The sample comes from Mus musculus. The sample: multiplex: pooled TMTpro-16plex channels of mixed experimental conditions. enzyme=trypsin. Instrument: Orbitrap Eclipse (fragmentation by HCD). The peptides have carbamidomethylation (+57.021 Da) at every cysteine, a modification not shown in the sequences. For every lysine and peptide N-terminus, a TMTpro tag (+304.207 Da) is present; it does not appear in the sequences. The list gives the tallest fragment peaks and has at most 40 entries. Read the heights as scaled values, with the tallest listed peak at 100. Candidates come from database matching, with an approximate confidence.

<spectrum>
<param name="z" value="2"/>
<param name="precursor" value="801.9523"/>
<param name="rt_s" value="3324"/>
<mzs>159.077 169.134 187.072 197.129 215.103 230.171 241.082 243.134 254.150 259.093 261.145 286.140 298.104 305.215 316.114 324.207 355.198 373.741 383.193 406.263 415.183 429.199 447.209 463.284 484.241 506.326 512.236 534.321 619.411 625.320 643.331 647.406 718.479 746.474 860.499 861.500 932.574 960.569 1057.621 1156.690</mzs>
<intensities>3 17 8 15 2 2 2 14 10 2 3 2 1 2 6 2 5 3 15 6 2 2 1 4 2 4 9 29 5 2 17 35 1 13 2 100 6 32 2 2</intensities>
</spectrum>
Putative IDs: {"TGAIVDVPVGEEL": "high"}
Modifications: only the fixed ones
Elemental formula: C65[13C]7H120N14[15N]2O24
Matched intensity: 96%
Source protein: ATP synthase F(1) complex subunit alpha, mitochondrial (Atp5f1a, Q03265)
Termini: one end was not made by the enzyme
Order taken from the database: G10-E11, E12-L13
Assigned peaks: 861.500 = b6, 647.406 = b4, 960.569 = b7, 534.321 = b3, 643.331 = y6, 169.134 = internal-VP-CO, 197.129 = internal-VP, 383.193 = internal-PVGE, 243.134 = y2-H2O, 746.474 = b5, 254.150 = internal-PVG, 512.236 = internal-PVGEE, 187.072 = internal-GE, 316.114 = internal-GEE, 932.574 = a7, 406.263 = b1, 619.411 = a4, 506.326 = a3, 463.284 = b2, 159.077 = internal-GE-CO, 261.145 = y2, 429.199 = y4-H2O, 215.103 = internal-VD, 305.215 = tag ion, 415.183 = internal-VGEE, 625.320 = y6-H2O, 259.093 = internal-EE, 286.140 = internal-VGE, 1156.690 = b9, 1057.621 = b8, 241.082 = internal-EE-H2O, 447.209 = y4, 718.479 = a5, 298.104 = internal-GEE-H2O